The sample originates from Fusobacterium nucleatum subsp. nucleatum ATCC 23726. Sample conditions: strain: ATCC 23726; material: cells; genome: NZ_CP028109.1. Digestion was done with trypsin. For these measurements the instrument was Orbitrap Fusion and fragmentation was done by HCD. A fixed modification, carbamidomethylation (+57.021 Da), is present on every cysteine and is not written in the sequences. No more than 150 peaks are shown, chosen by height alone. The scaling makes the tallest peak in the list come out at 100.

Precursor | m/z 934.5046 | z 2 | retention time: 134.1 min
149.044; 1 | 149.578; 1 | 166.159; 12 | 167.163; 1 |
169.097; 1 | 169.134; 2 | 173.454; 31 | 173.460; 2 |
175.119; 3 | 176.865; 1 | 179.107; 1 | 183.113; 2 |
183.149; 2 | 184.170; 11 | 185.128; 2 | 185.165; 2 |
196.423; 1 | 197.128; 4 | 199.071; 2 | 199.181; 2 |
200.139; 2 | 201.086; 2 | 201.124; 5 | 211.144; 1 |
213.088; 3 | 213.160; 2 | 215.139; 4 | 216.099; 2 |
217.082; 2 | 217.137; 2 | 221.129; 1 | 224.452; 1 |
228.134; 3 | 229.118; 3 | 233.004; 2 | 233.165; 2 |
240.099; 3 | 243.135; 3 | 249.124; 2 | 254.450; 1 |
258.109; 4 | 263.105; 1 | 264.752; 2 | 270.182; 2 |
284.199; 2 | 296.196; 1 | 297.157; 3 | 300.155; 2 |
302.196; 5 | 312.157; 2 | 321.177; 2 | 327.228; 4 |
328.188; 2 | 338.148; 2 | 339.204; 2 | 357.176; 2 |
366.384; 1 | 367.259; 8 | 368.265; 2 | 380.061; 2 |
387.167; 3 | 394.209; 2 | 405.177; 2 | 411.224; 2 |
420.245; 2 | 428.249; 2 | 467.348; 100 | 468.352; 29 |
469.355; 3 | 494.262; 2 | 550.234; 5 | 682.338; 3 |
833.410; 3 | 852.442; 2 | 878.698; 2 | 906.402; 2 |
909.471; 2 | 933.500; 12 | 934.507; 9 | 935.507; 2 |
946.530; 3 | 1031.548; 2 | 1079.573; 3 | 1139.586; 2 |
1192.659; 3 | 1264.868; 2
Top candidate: FTINTVLGLGGLFDVSSK - 0.65
Measured neutral mass: 1866.995 Da
Fragment matches: 221.13 [a2], 249.12 [b2], 321.18 [y3], 420.25 [y4], 682.34 [y6], 852.44 [y8], 909.47 [y9], 934.51 [precursor(2+)], 1079.57 [y11], 1192.66 [y12]